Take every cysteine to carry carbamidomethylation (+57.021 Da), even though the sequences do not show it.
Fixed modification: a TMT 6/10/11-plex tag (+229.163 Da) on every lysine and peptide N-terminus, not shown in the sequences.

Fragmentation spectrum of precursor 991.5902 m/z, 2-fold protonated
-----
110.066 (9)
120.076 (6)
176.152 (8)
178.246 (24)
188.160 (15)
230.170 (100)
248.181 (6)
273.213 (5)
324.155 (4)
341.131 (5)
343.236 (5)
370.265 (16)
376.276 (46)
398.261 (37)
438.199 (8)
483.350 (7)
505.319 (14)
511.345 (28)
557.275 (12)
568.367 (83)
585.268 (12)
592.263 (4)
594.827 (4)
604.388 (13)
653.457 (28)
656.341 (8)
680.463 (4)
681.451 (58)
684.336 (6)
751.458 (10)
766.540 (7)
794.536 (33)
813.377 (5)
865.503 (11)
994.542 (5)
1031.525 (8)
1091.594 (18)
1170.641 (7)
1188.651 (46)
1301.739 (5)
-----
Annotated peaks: 376.276 [y1 +K]; 505.319 [y2 +E]; 604.388 [y3 +V]; 751.458 [y4 +F]; 865.503 [y5 +N]; 994.542 [y6 +E]; 1091.594 [y7 +P]; 1188.651 [y8 +P]; 594.827 [y8++]; 1301.739 [y9 +L]; 398.261 [b2 +PA]; 511.345 [b3 +L]; 568.367 [b4 +G]; 681.451 [b5 +I]; 794.536 [b6 +L]; 1170.641 [y8-H2O]; 370.265 [a2]; 483.350 [a3]; 653.457 [a5]; 766.540 [a6]; 324.155 [internal PPE]; 438.199 [internal PPEN]; 585.268 [internal PPENF]; 684.336 [internal PPENFV]; 230.170 [intact tag]
Top candidate: PALGILPPENFVEK - 99%
Calculated mass: 1981.1654 Da
Error: +0.2 ppm
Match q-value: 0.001
Species: Homo sapiens
Residues whose order the peaks leave open: P1-A2

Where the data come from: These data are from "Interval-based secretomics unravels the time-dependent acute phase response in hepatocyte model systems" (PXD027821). Sample: Homo sapiens. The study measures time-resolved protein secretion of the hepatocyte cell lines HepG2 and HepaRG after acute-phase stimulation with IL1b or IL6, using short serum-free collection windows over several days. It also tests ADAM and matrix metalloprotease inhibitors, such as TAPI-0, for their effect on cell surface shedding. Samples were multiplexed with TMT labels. The sample: material: secretome (cell culture supernatant). The peptides come from proteins digested with trypsin. Acquisition instrument: Q Exactive.